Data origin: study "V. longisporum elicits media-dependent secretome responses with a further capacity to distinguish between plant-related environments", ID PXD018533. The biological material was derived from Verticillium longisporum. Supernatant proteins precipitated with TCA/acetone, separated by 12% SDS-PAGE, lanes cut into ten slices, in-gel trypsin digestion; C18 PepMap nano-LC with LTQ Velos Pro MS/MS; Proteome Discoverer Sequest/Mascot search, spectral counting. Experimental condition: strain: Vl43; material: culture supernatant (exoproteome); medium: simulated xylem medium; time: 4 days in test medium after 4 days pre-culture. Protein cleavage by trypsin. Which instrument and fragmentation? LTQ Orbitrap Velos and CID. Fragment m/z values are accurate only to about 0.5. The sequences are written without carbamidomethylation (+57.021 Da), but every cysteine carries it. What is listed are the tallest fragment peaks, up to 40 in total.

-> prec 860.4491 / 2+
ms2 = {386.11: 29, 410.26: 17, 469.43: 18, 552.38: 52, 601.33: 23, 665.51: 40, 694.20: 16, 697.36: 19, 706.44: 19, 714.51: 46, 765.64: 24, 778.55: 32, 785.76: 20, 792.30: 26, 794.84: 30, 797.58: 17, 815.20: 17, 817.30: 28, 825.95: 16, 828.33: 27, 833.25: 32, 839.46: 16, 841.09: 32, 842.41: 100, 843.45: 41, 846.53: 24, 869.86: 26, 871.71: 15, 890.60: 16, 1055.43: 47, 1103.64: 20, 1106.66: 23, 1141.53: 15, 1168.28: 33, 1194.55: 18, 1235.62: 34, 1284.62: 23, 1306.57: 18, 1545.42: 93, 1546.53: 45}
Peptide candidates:
1. DANIAEVTQIIDYVR (confidence 99%)
Modifications: none; Precursor mass error: -0.2 ppm; Matched intensity: 23%; Backbone bonds with an ion: 6 of 14; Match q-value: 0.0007
Explained peaks: 386.11 (a4), 552.38 (y4), 665.51 (y5), 778.55 (y6), 1055.43 (b10), 1106.66 (y9), 1235.62 (y10), 1306.57 (y11)